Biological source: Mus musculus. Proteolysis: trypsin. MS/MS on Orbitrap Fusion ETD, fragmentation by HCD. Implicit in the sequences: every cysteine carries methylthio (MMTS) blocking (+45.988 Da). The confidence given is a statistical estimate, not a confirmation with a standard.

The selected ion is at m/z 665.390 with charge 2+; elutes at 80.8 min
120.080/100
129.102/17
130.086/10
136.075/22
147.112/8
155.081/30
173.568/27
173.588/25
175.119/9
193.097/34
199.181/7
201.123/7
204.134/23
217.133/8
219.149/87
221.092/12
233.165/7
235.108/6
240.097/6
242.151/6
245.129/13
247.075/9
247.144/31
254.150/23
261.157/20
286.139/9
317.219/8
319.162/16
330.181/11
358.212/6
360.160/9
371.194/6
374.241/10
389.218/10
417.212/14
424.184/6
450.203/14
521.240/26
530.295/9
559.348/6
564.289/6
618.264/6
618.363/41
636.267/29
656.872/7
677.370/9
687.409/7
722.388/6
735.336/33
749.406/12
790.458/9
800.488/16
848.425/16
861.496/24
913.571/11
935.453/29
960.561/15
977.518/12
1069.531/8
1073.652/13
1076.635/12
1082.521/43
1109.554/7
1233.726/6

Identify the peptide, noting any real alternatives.
PGVYILQLEIGK, probability 0.99

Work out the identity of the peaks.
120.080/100 [n/a]
129.102/17 [y1-H2O+]
130.086/10 [y1-NH3+]
136.075/22 [Y immonium]
147.112/8 [y1+]
155.081/30 [b2+]
173.568/27 [n/a]
173.588/25 [n/a]
175.119/9 [n/a]
193.097/34 [n/a]
199.181/7 [n/a]
201.123/7 [n/a]
204.134/23 [y2+]
217.133/8 [n/a]
219.149/87 [n/a]
221.092/12 [n/a]
233.165/7 [n/a]
235.108/6 [n/a]
240.097/6 [n/a]
242.151/6 [n/a]
245.129/13 [n/a]
247.075/9 [n/a]
247.144/31 [n/a]
254.150/23 [b3+]
261.157/20 [n/a]
286.139/9 [n/a]
317.219/8 [y3+]
319.162/16 [n/a]
330.181/11 [n/a]
358.212/6 [n/a]
360.160/9 [n/a]
371.194/6 [n/a]
374.241/10 [n/a]
389.218/10 [a4+]
417.212/14 [b4+]
424.184/6 [n/a]
450.203/14 [n/a]
521.240/26 [n/a]
530.295/9 [b5+]
559.348/6 [y5+]
564.289/6 [n/a]
618.264/6 [n/a]
618.363/41 [n/a]
636.267/29 [n/a]
656.872/7 [n/a]
677.370/9 [n/a]
687.409/7 [y6+]
722.388/6 [n/a]
735.336/33 [n/a]
749.406/12 [n/a]
790.458/9 [n/a]
800.488/16 [y7+]
848.425/16 [n/a]
861.496/24 [n/a]
913.571/11 [y8+]
935.453/29 [n/a]
960.561/15 [n/a]
977.518/12 [n/a]
1069.531/8 [n/a]
1073.652/13 [n/a]
1076.635/12 [y9+]
1082.521/43 [n/a]
1109.554/7 [n/a]
1233.726/6 [n/a]

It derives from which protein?
Uncharacterized protein (A0ABJ3HPG1), residues 62 to 73; the same sequence is also encoded elsewhere (other genes: 1).

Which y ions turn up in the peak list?
y1, y2, y3, y5, y6, y7, y8 and y9.